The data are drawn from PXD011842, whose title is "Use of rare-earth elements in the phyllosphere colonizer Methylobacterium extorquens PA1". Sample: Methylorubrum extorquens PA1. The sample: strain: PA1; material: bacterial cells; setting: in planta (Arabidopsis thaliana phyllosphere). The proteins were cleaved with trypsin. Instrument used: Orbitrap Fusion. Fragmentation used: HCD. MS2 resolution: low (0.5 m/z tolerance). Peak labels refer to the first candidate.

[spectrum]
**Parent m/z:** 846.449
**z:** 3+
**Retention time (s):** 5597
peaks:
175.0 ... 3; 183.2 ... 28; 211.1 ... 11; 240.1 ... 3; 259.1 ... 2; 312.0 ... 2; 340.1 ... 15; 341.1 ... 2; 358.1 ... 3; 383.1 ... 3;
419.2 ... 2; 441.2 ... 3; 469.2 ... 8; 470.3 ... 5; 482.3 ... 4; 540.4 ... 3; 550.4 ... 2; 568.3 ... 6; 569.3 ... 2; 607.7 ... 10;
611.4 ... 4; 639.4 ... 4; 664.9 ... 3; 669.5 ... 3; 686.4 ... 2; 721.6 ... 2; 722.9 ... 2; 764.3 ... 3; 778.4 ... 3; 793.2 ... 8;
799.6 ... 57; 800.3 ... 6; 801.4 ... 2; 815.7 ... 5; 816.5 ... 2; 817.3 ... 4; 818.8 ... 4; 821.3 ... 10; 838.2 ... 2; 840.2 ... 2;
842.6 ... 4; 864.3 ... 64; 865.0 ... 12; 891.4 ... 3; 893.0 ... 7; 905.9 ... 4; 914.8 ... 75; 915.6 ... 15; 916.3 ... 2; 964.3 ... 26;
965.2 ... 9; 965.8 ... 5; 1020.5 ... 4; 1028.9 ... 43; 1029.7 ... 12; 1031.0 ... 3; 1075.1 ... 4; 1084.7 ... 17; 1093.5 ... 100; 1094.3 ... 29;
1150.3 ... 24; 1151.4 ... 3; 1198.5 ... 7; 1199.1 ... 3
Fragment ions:
- y1, 175.0
- b3, 240.1
- b5, 482.3
- y10++, 607.7
- b6, 611.4
- y11++, 664.9
- y6, 686.4
- y12++, 721.6
- y21-H2O+++ or b8-H2O, 793.2
- y21+++, 799.6
- y15++, 864.3
- y16++, 914.8
- y17++, 964.3
- y18++, 1028.9
- y19++, 1093.5
Call: AAPIEEVTPGMIDREIEAVELVR (99%)
Mods: none
Elemental formula: C110H185N29O37S
Calculated mass: 2536.3207 Da
Intensity explained: 56%
Backbone bonds with an ion: 12 of 22
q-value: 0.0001
From protein: ATP synthase epsilon chain (atpC, A0A1S1P610)
Protein positions: 83-105
Organism: Methylorubrum extorquens